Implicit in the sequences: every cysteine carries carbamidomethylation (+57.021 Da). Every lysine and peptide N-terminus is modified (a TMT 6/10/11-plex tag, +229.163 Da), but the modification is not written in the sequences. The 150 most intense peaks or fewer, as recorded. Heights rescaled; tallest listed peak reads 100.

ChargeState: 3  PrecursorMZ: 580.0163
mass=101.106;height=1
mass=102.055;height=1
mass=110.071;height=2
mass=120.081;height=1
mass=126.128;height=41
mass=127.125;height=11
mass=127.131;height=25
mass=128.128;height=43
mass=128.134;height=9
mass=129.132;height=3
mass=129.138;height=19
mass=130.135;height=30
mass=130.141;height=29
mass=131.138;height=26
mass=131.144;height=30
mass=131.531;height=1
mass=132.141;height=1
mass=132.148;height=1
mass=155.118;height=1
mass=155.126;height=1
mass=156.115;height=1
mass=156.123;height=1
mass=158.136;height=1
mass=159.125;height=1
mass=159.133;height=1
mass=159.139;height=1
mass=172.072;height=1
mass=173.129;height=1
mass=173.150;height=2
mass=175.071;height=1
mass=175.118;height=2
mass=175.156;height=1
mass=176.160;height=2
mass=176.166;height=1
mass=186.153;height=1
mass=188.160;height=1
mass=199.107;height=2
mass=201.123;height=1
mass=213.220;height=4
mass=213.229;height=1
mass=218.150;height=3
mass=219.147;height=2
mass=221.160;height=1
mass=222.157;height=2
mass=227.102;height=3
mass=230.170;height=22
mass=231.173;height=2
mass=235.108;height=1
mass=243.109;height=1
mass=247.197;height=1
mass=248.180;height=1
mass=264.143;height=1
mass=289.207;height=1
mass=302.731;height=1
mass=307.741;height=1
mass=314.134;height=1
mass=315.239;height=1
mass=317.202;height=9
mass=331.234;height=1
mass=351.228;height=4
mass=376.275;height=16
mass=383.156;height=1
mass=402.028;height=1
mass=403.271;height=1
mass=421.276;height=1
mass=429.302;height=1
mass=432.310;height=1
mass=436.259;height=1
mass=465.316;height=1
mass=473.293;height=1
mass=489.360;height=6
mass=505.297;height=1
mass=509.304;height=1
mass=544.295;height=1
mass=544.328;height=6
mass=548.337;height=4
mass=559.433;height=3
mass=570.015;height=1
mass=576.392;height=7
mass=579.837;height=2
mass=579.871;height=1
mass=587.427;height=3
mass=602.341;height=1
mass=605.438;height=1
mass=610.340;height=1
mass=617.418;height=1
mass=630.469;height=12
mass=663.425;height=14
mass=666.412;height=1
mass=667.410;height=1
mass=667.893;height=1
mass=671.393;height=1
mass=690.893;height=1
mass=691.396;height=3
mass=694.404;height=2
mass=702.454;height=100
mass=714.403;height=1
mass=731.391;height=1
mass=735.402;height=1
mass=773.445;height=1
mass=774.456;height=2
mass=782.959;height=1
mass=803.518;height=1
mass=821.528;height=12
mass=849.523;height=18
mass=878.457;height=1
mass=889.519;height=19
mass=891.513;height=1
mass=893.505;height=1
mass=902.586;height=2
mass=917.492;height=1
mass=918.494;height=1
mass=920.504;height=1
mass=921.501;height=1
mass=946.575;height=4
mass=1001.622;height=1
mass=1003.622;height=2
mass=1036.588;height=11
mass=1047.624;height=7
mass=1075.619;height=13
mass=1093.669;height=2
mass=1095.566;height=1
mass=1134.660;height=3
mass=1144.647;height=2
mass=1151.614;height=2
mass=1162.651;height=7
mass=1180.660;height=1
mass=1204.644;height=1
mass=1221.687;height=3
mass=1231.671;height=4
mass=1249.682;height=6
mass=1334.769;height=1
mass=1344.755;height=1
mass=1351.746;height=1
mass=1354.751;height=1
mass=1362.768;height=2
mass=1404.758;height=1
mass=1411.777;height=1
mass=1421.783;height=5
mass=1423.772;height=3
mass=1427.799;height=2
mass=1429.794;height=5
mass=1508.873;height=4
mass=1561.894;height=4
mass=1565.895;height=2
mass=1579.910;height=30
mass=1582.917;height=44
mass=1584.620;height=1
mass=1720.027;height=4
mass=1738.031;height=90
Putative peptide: KDFPESSLK
Certainty: confident
Formula: C71[13C]12H135N14[15N]3O22 | Monoisotopic mass: 1737.0281 Da | Backbone bonds with an ion: 8 of 8 | Protein: Fibroblast growth factor-binding protein 1 (FGFBP1, Q14512) | Species: Homo sapiens | Observed mass: 1737.027 Da
Explained peaks:
376.275  y1
489.360  y2
576.392  y3
663.425  y4
889.519  y6
1036.588  y7
1151.614  y8
587.427  b1
702.454  b2
849.523  b3
946.575  b4
1075.619  b5
1162.651  b6
1249.682  b7
1362.768  b8
774.456  y5-H2O
436.259  y6-H2O^2
1144.647  b6-H2O
1231.671  b7-H2O
1344.755  b8-H2O
559.433  a1
821.528  a3
1047.624  a5
1134.660  a6
1221.687  a7
1334.769  a8
1738.031  precursor
173.129  internal SL-CO
175.071  internal SS
199.107  internal PE-CO
201.123  internal SL
227.102  internal PE
314.134  internal PES
102.055  E immonium
120.081  F immonium
230.170  tag ion
126.128  reporter
127.125  reporter
127.131  reporter
128.128  reporter
128.134  reporter
129.132  reporter
129.138  reporter
130.135  reporter
130.141  reporter
131.138  reporter
131.144  reporter
132.141  reporter isotope
132.148  reporter isotope
231.173  tag ion isotope

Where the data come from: Species of origin: Homo sapiens. Peptides were produced with trypsin as the protease. Data acquired on Q Exactive HF-X. Fragments with a clear isotope pattern were recalculated as singly charged ions.